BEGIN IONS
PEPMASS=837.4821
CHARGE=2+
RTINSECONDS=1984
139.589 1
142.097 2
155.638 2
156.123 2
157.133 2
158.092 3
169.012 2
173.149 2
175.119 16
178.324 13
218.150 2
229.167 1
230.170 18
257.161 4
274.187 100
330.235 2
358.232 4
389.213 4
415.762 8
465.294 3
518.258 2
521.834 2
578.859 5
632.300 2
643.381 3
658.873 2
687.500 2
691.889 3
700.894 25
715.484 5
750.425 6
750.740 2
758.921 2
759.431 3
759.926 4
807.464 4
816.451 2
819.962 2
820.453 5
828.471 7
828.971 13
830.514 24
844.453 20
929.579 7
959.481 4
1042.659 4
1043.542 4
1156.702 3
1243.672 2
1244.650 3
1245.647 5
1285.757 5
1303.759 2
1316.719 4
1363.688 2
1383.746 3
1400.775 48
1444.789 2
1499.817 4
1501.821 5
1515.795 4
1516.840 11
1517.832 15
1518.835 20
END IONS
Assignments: y1 +R (175.119) | y2 +V (274.187) | y3 +D (389.213) | y4 +E (518.258) | y5 +N (632.300) | y7 +VL (844.453) | y8 +D (959.481) | y9 +K[TMT6plex] (1316.719) | y9++ (658.873) | b1 +[TMT6plex]-Q (358.232) | b2 +K[TMT6plex] (715.484) | b3 +D (830.514) | b4 +V (929.579) | b5 +L (1042.659) | b5++ (521.834) | b6 +N (1156.702) | b6++ (578.859) | b7 +E (1285.757) | b7++ (643.381) | b8 +D (1400.775) | b8++ (700.894) | b9++ +V (750.425) | y1-NH3 (158.092) | y2-NH3 (257.161) | b8-NH3 (1383.746) | b8-H2O++ (691.889) | a1 (330.235) | a2 (687.500) | parent-H2O++ (828.471) | parent-NH3++ (828.971) | cleaved tag (230.170)
What it could be:
1. [TMT6plex]-QK[TMT6plex]DVLNEDVR	near certain
Mods: a TMT 6/10/11-plex tag on the N-terminus and a TMT 6/10/11-plex tag on K2; Monoisotopic mass: 1672.9514 Da; Precursor mass error: -1.0 ppm; Backbone bonds with an ion: 9 of 9; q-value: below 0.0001; Protein match: Rho-associated protein kinase 2 (ROCK2, O75116); Position in protein: 781-790; Measured neutral mass: 1672.950 Da; Order not shown by the fragments: none

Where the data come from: organism=Homo sapiens. The digestion used trypsin. Note that the data were acquired on Orbitrap Fusion Lumos with HCD fragmentation.